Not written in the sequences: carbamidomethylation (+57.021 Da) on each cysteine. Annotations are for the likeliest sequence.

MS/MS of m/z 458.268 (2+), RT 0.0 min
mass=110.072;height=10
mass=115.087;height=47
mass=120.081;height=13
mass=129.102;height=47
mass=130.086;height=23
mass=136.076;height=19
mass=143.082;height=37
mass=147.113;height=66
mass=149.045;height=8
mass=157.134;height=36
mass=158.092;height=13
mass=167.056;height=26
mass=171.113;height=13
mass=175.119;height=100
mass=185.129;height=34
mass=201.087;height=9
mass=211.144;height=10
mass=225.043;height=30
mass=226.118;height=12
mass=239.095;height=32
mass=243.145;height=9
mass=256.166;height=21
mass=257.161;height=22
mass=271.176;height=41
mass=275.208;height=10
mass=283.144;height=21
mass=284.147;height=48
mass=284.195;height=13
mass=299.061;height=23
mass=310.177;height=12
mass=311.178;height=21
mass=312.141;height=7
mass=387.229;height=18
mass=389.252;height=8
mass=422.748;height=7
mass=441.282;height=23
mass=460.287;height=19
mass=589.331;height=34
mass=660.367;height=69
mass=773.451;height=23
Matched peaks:
- 147.113: y1 +K
- 275.208: y2 +K
- 389.252: y3 +N
- 460.287: y4 +A
- 589.331: y5 +E
- 660.367: y6 +A
- 773.451: y7 +L
- 387.229: y7^2
- 422.748: y8^2 +A
- 143.082: b2 +AA
- 256.166: b3 +L
- 129.102: y1-H2O
- 130.086: y1-NH3
- 115.087: a2
Peptide call: AALAEANKK (very strong, 99%)
Modified residues: none
Chemical formula: C39H70N12O13
Calculated mass: 914.5185 Da
Matched intensity: 41%
Bond coverage: 8 of 8
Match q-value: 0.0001
Measured neutral mass: 914.521 Da
Residues the ladder does not order: none

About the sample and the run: organism=Chlamydomonas reinhardtii. The study asks how different transition zone proteins control the protein composition of cilia in Chlamydomonas reinhardtii. Cilia were isolated from wild type and three transition zone mutants (tctn1, cep290, nphp4) and profiled by label-free proteomics. Conditions of this sample: strain: 21gr (CC-1690, mt+); genotype: wild type; material: cilia. The digest was prepared with trypsin. Data were collected with HCD fragmentation on Q Exactive HF.